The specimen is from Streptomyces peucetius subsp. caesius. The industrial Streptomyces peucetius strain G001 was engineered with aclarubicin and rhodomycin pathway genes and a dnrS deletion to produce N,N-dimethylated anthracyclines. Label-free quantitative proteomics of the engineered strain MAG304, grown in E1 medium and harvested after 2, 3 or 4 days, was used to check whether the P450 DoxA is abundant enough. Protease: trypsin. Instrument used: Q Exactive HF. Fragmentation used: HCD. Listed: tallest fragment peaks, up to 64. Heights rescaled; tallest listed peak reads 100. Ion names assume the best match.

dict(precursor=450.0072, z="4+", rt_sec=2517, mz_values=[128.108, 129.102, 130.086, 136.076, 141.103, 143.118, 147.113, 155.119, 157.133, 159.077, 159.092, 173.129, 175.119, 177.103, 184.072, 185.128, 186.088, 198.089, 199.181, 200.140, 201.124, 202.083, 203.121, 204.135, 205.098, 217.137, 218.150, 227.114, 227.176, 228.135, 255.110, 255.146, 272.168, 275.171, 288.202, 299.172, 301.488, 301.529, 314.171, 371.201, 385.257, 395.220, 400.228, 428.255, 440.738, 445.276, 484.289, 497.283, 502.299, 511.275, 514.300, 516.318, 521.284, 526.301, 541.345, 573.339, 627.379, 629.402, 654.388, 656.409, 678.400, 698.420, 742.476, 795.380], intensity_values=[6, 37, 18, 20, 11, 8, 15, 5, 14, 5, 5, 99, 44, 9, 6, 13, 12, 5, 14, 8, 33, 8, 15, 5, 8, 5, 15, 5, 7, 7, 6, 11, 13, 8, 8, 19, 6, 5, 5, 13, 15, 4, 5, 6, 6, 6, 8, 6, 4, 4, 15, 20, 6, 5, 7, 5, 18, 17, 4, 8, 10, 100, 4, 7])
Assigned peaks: y(1)-H2O at 129.102, y(1)-NH3 at 130.086, y(1) at 147.113, a(1) at 177.103, y(2)-H2O at 200.140, y(2)-NH3 at 201.124, b(1) at 205.098, y(2) at 218.150, y(4)-NH3 at 428.255, y(4) at 445.276, y(5) at 516.318, y(6) at 629.402, y(7) at 742.476
Best match: (+57.02)-FGGSAAHEKLLLANLAK
Certainty: doubtful